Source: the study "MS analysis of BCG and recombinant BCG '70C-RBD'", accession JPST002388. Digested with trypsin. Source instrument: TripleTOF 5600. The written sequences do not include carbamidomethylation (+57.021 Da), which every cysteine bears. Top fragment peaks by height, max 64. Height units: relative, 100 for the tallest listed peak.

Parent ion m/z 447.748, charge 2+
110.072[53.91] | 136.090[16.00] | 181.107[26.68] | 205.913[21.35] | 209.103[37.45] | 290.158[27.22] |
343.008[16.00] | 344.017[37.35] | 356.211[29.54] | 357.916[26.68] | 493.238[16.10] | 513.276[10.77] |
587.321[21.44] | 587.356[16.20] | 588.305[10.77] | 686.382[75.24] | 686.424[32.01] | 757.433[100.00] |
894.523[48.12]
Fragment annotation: [(757.433, "y8"), (686.382, "y7"), (110.072, "Imm-H"), (209.103, "b2"), (290.158, "b3-H2O"), (181.107, "a2"), (587.321, "y6"), (493.238, "b5"), (513.276, "y5-NH3")]
Putative peptide: HAVGQAVGR
Est. probability: 99%
Chemical formula: C37H63N15O11; Cleavages seen: 4 of 8; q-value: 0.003; Measured neutral mass: 893.481 Da